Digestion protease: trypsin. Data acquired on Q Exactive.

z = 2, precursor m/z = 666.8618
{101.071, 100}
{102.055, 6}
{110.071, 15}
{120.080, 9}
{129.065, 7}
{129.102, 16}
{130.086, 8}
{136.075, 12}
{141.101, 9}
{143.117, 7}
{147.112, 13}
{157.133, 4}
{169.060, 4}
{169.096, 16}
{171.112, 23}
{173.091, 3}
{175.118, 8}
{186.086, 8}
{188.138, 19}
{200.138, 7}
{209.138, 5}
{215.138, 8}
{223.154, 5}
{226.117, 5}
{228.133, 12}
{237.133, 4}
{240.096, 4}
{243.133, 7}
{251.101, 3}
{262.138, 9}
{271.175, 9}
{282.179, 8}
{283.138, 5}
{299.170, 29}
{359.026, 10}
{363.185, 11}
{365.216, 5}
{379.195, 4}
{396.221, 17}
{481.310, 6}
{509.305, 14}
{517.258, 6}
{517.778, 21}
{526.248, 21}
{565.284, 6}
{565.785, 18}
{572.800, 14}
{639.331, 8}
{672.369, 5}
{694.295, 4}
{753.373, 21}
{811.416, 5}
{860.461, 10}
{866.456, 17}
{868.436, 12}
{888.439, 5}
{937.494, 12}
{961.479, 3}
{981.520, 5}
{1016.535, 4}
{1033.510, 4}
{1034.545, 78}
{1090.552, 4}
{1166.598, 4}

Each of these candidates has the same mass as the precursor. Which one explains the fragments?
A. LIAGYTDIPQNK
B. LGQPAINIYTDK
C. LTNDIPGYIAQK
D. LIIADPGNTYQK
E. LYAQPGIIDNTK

Answer: B (LGQPAINIYTDK).

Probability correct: 99%
Assignments: 101.071 Q immonium, 129.102 y1-H2O, 130.086 y1-NH3, 136.075 Y immonium, 141.101 int. PA-CO, 143.117 a2, 147.112 y1, 169.096 int. PA, 171.112 b2, 186.086 int. GQ, 200.138 int. IN-CO, 226.117 int. QP, 228.133 int. IN, 262.138 y2, 271.175 a3, 282.179 int. PAI, 283.138 int. GQP, 299.170 b3, 363.185 y3, 379.195 b4-NH3, 396.221 b4, 509.305 int. PAINI, 517.778 y9 2+, 526.248 y4, 572.800 y10-H2O 2+, 639.331 y5, 672.369 int. PAINIY, 753.373 y6, 866.456 y7, 937.494 y8, 1016.535 y9-H2O, 1034.545 y9